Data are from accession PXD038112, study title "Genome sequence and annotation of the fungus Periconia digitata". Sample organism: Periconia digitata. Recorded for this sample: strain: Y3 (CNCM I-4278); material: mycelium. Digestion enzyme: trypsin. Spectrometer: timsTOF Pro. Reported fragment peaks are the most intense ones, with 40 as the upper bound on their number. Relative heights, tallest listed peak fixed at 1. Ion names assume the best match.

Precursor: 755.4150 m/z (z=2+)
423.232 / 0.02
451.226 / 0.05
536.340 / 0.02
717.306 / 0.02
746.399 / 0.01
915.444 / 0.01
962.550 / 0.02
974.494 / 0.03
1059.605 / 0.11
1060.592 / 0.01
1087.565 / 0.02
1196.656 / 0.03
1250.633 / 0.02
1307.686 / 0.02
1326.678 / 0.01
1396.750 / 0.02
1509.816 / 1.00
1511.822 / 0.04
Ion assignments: {"536.340": "y4", "962.550": "y8", "1059.605": "y9", "1196.656": "y10", "1396.750": "y12", "451.226": "b4", "974.494": "b9", "1087.565": "b10", "1250.633": "b11", "1307.686": "y11-H2O", "423.232": "a4", "746.399": "parent-H2O^2+", "1509.816": "parent"}
Leading candidate: IAEHPPTLDIYIK (0.99)
PTMs: none; Monoisotopic mass: 1508.8239 Da; Explained intensity: 94%; Backbone bonds with an ion: 7 of 12; Protein: 2-oxoglutarate dehydrogenase, mitochondrial (PDIGIT_LOCUS3698, A0A9W4U744); Species: Periconia digitata; Neutral mass: 1508.815 Da